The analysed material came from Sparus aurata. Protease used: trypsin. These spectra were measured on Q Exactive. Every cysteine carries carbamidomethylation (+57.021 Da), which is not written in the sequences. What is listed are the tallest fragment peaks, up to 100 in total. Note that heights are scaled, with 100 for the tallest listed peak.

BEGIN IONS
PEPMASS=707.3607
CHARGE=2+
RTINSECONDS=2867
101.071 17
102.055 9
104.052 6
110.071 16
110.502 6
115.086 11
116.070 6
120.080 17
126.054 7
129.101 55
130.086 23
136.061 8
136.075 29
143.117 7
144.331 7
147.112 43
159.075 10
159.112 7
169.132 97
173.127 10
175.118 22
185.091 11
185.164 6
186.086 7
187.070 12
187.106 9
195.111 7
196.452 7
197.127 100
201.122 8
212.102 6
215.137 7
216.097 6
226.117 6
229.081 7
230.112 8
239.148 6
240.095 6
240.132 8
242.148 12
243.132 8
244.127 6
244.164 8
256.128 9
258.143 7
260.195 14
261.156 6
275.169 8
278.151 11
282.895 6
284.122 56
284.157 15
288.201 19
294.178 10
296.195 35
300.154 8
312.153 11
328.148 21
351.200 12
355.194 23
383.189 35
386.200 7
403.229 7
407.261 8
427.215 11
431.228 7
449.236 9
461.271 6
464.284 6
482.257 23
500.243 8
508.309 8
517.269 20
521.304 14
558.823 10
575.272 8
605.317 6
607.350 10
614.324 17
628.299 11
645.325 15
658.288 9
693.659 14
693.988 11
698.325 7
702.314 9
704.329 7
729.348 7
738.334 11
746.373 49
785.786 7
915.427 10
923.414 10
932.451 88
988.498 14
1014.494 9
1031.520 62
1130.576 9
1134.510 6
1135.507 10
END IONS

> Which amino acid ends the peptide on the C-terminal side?
Lysine, symbol K.

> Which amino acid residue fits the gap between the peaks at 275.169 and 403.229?
Delta = 128.060; match: glutamine (Q) (residue mass 128.059).

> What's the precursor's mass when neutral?
Taking the proton mass 1.00728 off the m/z and then multiplying by 2 gives 1412.707 Da.

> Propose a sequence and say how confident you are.
ADPVVWTQNQQK
Estimated confidence: secure
Other contenders: -

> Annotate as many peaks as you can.
101.071 Q immonium; 129.101 y1-H2O; 130.086 y1-NH3; 147.112 y1; 159.075 a2; 187.070 b2; 256.128 a3; 258.143 y2-NH3; 275.169 y2; 284.122 b3; 296.195 internal PVV; 312.153 internal DPV; 355.194 a4; 383.189 b4; 386.200 y3-NH3; 403.229 y3; 482.257 b5; 500.243 y4-NH3; 517.269 y4; 605.317 y10-H2O^2; 614.324 y10^2; 628.299 y5-NH3; 645.325 y5; 729.348 y6-NH3; 746.373 y6; 915.427 y7-NH3; 932.451 y7; 1014.494 y8-NH3; 1031.520 y8; 1130.576 y9

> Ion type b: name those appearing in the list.
b2, b3, b4 and b5.